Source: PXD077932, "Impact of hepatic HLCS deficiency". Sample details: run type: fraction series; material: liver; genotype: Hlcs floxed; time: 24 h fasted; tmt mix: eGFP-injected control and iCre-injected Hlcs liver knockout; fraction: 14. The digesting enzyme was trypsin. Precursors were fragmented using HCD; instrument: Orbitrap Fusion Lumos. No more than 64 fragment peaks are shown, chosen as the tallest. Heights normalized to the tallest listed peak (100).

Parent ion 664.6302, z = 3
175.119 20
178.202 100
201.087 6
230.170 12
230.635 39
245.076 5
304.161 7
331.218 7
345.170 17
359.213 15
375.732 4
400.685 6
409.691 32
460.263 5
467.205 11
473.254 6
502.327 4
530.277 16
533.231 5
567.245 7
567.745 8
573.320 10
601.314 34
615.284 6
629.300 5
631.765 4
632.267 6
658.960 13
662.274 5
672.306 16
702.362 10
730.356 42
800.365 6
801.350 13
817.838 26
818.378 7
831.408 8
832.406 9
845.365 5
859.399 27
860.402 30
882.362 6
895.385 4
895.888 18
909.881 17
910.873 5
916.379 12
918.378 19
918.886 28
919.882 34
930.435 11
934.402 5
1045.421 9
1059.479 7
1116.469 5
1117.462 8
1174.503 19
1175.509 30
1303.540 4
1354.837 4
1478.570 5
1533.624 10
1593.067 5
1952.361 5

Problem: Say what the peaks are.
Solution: 175.12 [y1 +R], 304.16 [y2 +E], 460.26 [y3 +R], 230.64 [y3^2], 345.17 [y6^2 +GGD], 818.38 [y7 +E], 409.69 [y7^2], 467.21 [y8^2 +D], 567.25 [y10^2 +AE], 631.77 [y11^2 +E], 359.21 [b1 +[TMT6plex]-E], 473.25 [b3 +GG], 530.28 [b4 +G], 601.31 [b5 +A], 730.36 [b6 +E], 859.40 [b7 +E], 930.44 [b8 +A], 1059.48 [b9 +E], 1174.50 [b10 +D], 1303.54 [b11 +E], 615.28 [y5-NH3], 672.31 [y6-NH3], 800.37 [y7-H2O], 801.35 [y7-NH3], 400.69 [y7-H2O^2], 916.38 [y8-NH3], 1045.42 [y9-NH3], 331.22 [a1], 573.32 [a5], 702.36 [a6], 831.41 [a7], 201.09 [internal AE], 245.08 [internal ED], 230.17 [intact tag], 567.75 [y10^2 M+1], 632.27 [y11^2 M+1], 860.40 [b7 M+1]

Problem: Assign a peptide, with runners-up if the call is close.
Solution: [TMT6plex]-EGGGAEEAEDEGGDRER
Chance of being right: 99%
Could also be: nothing close

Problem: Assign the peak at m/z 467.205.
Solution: The peak at m/z 467.205 is the ion y8^2, which here means the last 8 residues (DEGGDRER), charge 2+.

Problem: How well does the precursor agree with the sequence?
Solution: Calc. m/z 664.6295, error +1.0 ppm.

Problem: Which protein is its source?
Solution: A-kinase anchoring protein 17A (Akap17a, A0AAA9WW07), residues 658 to 674.

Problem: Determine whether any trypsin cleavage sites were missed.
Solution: 1, located after R15.